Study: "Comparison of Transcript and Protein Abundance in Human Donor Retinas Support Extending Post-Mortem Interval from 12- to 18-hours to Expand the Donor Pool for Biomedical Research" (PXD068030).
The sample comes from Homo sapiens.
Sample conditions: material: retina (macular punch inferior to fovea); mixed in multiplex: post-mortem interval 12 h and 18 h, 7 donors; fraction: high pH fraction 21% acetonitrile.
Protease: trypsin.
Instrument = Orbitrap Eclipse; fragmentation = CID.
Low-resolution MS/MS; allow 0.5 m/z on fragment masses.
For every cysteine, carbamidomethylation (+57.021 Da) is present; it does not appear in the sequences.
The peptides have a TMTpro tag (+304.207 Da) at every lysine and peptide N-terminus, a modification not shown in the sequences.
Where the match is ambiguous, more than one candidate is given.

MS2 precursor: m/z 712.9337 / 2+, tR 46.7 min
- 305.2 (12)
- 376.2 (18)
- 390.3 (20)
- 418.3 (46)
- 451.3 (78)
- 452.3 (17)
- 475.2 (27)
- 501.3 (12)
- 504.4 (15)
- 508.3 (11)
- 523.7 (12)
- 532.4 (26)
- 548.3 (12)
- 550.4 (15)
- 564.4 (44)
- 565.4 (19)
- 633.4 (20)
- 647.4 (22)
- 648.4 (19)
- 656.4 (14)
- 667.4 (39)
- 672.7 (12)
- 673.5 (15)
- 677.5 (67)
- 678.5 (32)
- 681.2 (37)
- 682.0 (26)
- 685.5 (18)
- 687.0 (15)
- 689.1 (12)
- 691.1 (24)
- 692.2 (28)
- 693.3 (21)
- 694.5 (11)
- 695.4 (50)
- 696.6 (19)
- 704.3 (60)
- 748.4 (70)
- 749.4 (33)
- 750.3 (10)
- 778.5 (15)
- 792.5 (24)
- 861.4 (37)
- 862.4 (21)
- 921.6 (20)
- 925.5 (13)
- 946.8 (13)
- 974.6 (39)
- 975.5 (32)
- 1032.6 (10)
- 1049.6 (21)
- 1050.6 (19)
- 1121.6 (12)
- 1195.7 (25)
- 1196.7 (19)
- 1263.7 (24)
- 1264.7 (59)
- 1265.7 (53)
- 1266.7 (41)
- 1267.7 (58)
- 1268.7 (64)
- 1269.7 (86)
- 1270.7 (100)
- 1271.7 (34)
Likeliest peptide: AQEDILK
Confidence: high, 99%
Mods: only the fixed ones; Calculated mass: 1423.8532 Da; Precursor error: -0.2 ppm; Intensity explained: 34%; Backbone bonds with an ion: 6 of 6; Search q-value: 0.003; Organism: Homo sapiens
What each peak is: 451.3 [y1], 564.4 [y2], 677.5 [y3], 792.5 [y4], 921.6 [y5], 1049.6 [y6], 376.2 [b1], 504.4 [b2], 633.4 [b3], 748.4 [b4], 861.4 [b5], 974.6 [b6], 1032.6 [y6-NH3], 704.3 [prec-H2O++], 452.3 [y1 isotope], 565.4 [y2 isotope], 678.5 [y3 isotope], 749.4 [b4 isotope], 862.4 [b5 isotope]